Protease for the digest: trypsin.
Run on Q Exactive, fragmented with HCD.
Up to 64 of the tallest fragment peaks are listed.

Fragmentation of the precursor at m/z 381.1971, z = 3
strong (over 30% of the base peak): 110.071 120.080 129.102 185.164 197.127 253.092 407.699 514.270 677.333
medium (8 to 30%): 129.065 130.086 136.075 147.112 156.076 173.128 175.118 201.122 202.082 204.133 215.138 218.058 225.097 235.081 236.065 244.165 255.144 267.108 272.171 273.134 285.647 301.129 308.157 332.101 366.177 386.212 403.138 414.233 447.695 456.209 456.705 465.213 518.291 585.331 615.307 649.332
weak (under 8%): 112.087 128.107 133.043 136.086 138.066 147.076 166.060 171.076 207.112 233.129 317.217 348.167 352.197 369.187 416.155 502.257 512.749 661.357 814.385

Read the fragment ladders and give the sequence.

The precursor, m/z 381.1971 with charge state 3+, has neutral mass 1140.569 Da.

We read the y series from the C-terminus, starting from water plus a proton (19.018):
y1 175.118: +156.100 = R
y2 272.171: +97.053 = P
y3 386.212: +114.041 = N
y4 514.270: +128.058 = Q
y5 677.333: +163.063 = Y
y6 814.385: +137.052 = H
Taking the last y ion from MH+ leaves 327.19 = a gap, left open

From these steps alone: [327.19]HYQNPR.

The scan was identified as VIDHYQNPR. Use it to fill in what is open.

327.19 Da is VID, whose residues add up to 327.179.
Peptide mass: 1140.568 Da (calculated).

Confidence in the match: 99%
Interpreted peaks: 110.071 immonium H; 112.087 immonium R-NH3; 136.075 immonium Y; 175.118 y1; 185.164 a2; 225.097 internal DH-CO; 233.129 b4++; 253.092 internal DH; 255.144 y2-NH3; 272.171 y2; 273.134 internal HY-CO; 301.129 internal HY; 366.177 internal IDH; 369.187 y3-NH3; 386.212 y3; 407.699 y6++; 416.155 internal DHY; 456.209 y7-H2O++; 465.213 y7++; 512.749 y8-H2O++; 514.270 y4; 677.333 y5; 814.385 y6